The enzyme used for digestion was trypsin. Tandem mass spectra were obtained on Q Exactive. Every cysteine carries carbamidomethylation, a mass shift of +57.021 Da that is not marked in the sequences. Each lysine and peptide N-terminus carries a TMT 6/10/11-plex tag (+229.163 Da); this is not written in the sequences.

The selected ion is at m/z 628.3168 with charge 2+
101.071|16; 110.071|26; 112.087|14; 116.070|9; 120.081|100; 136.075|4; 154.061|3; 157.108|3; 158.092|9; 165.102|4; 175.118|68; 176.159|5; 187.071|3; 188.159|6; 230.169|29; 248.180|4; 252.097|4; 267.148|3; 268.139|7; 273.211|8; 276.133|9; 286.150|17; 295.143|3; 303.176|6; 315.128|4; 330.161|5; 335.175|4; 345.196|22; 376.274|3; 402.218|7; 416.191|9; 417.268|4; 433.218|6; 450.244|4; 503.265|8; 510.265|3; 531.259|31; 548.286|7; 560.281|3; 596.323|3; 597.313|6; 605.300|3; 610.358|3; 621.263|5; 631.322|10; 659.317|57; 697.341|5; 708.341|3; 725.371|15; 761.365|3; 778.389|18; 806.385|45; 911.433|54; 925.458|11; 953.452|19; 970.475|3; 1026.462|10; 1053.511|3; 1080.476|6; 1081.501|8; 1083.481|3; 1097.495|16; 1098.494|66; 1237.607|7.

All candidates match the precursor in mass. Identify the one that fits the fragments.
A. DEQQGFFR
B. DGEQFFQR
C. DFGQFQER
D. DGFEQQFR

Candidate B, DGEQFFQR. Count the b and y ions that match: 4 for A, 13 for B, 4 for C and 7 for D.

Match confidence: 99%
Labelled peaks:
m/z 101.071: imm(Q)
m/z 112.087: imm(R-NH3)
m/z 120.081: imm(F)
m/z 157.108: y1-H2O
m/z 158.092: y1-NH3
m/z 175.118: y1
m/z 187.071: int. GE
m/z 230.169: tag ion
m/z 267.148: int. FF-CO
m/z 276.133: int. QF
m/z 286.150: y2-NH3
m/z 295.143: int. FF
m/z 303.176: y2
m/z 315.128: int. GEQ
m/z 345.196: b1
m/z 402.218: b2
m/z 433.218: y3-NH3
m/z 450.244: y3
m/z 503.265: a3
m/z 531.259: b3
m/z 597.313: y4
m/z 631.322: a4
m/z 659.317: b4
m/z 708.341: y5-NH3
m/z 725.371: y5
m/z 778.389: a5
m/z 806.385: b5
m/z 911.433: y7
m/z 925.458: a6
m/z 953.452: b6
m/z 1053.511: a7
m/z 1081.501: b7